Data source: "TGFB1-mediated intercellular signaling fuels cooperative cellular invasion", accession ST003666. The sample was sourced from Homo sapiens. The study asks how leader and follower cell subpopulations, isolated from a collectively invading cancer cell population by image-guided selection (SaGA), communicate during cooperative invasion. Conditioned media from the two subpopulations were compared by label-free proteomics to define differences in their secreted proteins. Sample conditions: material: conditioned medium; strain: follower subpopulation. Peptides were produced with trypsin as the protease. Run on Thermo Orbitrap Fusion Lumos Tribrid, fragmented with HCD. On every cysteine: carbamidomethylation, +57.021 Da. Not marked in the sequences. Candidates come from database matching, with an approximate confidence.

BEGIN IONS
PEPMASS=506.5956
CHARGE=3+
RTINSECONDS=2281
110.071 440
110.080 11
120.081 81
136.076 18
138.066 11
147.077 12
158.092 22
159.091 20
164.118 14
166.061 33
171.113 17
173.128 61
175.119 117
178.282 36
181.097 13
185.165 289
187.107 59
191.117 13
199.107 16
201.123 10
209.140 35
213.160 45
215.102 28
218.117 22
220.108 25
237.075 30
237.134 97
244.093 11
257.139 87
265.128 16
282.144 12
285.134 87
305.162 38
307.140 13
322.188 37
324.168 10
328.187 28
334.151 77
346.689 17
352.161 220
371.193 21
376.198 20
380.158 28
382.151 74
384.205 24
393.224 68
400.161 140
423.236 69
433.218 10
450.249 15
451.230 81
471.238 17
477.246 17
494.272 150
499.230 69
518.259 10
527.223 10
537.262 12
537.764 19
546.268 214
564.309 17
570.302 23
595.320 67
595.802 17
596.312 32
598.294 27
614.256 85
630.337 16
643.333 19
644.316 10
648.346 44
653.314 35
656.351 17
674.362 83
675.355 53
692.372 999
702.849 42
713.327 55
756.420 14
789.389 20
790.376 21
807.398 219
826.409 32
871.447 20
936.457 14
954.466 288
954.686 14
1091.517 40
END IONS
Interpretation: IVDVHFDPTTAFR - 0.99
Modifications: none
Molecular formula: C70H104N18O20
Theoretical neutral mass: 1516.7674 Da
Matched intensity: 80%
Protein: Agrin (AGRN, O00468)
Peptide ends: one end was not made by the enzyme
Stretches of unproven order: none
Fragment annotation: imm(H) at 110.071, imm(F) at 120.081, y1-17 at 158.092, PT-28 internal at 171.113, y1 at 175.119, PT-18 internal at 181.097, a2 at 185.165, VD-28 internal at 187.107, PT internal at 199.107, VH-28 internal at 209.140, b2 at 213.160, VD internal at 215.102, VH internal at 237.134, HF-28 internal at 257.139, HF internal at 285.134, y2-17 at 305.162, y2 at 322.188, b3 at 328.187, y6^2 at 346.689, DVH internal at 352.161, PTTA internal at 371.193, y3-17 at 376.198, VHF internal at 384.205, y3 at 393.224, HFD internal at 400.161, VDVH internal at 451.230, y4-17 at 477.246, y4 at 494.272, DVHF internal at 499.230, PTTAF internal at 518.259, y9-18^2 at 537.262, y9^2 at 546.268, b5 at 564.309, y5 at 595.320, y10^2 at 595.802, y11^2 at 653.314, y6-18 at 674.362, y6 at 692.372, y12^2 at 702.849, y7-18 at 789.389, y7-17 at 790.376, y7 at 807.398, b7 at 826.409, y8-18 at 936.457, y8 at 954.466, y9 at 1091.517